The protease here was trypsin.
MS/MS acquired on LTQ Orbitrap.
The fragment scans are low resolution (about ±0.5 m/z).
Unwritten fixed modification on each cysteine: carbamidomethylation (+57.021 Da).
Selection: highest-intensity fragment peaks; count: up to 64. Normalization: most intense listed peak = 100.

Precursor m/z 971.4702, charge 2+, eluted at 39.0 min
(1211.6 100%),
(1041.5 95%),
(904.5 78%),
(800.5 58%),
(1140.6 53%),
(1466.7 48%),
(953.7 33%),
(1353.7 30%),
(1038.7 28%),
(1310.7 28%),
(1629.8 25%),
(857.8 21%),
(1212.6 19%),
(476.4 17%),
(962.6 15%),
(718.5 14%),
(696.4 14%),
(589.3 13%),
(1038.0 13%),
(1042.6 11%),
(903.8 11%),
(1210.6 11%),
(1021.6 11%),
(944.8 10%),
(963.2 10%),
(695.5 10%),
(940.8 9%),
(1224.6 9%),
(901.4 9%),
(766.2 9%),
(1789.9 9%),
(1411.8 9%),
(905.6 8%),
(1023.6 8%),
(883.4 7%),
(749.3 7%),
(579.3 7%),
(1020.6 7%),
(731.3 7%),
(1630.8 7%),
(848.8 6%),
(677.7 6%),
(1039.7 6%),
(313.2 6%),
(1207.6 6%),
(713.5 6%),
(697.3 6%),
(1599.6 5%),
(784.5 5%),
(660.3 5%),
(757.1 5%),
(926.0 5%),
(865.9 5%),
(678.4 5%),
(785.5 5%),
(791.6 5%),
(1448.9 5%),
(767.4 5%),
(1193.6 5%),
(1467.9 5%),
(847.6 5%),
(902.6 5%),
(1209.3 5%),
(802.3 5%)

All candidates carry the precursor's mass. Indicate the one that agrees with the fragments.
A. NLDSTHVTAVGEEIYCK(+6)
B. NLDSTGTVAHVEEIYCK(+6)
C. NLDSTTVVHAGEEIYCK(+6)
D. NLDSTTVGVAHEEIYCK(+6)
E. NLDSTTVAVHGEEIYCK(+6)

The answer is E, NLDSTTVAVHGEEIYCK(+6). Count of matched b and y ions: 19 for A, 16 for B, 21 for C, 19 for D and 25 for E.

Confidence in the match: 0.99
Assigned peaks:
- 313.2: y2
- 476.4: y3
- 589.3: y4
- 713.5: b7-H2O
- 718.5: y5
- 731.3: b7
- 757.1: y13^2
- 784.5: b8-H2O
- 791.6: y14-H2O^2
- 800.5: y14^2
- 802.3: b8
- 847.6: y6
- 883.4: b9-H2O
- 901.4: b9
- 904.5: y7
- 905.6: y7+i
- 962.6: precursor-H2O^2
- 1020.6: b10-H2O
- 1021.6: b10-NH3
- 1023.6: y8-H2O
- 1038.7: b10
- 1039.7: b10+i
- 1041.5: y8
- 1042.6: y8+i
- 1140.6: y9
- 1193.6: y10-H2O
- 1207.6: b12-NH3
- 1211.6: y10
- 1212.6: y10+i
- 1224.6: b12
- 1310.7: y11
- 1353.7: b13
- 1411.8: y12
- 1448.9: b14-H2O
- 1466.7: b14
- 1467.9: b14+i
- 1629.8: b15
- 1630.8: b15+i
- 1789.9: b16